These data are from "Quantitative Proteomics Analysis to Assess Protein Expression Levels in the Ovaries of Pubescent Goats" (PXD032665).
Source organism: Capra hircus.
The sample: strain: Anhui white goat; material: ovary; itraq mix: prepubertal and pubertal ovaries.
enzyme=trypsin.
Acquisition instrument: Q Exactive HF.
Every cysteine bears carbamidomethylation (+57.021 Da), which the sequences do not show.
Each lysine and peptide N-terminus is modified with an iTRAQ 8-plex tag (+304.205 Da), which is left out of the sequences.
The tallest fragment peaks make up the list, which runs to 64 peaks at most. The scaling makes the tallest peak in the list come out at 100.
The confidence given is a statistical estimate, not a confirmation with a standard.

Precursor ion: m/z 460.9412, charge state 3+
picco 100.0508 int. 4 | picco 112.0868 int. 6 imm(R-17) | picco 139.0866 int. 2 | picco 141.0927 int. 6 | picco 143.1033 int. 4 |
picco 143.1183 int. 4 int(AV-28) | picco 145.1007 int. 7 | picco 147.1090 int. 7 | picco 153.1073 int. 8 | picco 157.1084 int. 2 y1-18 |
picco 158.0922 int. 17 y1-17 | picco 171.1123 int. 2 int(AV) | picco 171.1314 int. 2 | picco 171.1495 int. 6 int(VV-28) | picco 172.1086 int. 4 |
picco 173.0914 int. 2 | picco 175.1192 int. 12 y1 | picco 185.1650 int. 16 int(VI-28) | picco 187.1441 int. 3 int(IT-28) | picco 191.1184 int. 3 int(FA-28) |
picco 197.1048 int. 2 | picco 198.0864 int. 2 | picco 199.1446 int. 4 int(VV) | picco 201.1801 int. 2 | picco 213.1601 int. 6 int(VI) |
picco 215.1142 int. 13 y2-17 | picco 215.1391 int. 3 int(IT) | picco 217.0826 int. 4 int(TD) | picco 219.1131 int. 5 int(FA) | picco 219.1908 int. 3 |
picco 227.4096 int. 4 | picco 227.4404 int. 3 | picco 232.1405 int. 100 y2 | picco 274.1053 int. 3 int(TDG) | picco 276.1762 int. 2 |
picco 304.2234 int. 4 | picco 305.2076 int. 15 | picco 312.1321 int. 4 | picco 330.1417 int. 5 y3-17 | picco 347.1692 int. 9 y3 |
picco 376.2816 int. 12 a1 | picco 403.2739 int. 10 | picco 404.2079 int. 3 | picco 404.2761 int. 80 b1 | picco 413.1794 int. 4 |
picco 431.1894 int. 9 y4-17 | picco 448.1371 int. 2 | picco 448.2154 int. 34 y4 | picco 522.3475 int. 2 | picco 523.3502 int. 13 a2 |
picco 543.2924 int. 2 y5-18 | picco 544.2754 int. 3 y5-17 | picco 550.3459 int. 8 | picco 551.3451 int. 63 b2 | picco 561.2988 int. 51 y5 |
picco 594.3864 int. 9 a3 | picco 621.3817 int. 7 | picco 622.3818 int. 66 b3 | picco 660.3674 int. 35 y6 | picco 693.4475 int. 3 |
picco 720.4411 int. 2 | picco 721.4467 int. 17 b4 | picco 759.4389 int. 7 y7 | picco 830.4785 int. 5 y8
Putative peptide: VFAVVITDGR
Probability correct: 0.99
Runners-up: n/a
Modifications: only the fixed ones
Formula: C56[13C]7H105N16[15N]O17
Calculated monoisotopic mass: 1379.8080 Da
Explained intensity: 83%
Bond coverage: 9 of 9
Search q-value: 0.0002
Protein match: Collagen type VI alpha 2 chain (COL6A2, A0A8C2P5N3)
Location: 798-807
Organism: Capra hircus
Stretches of unproven order: none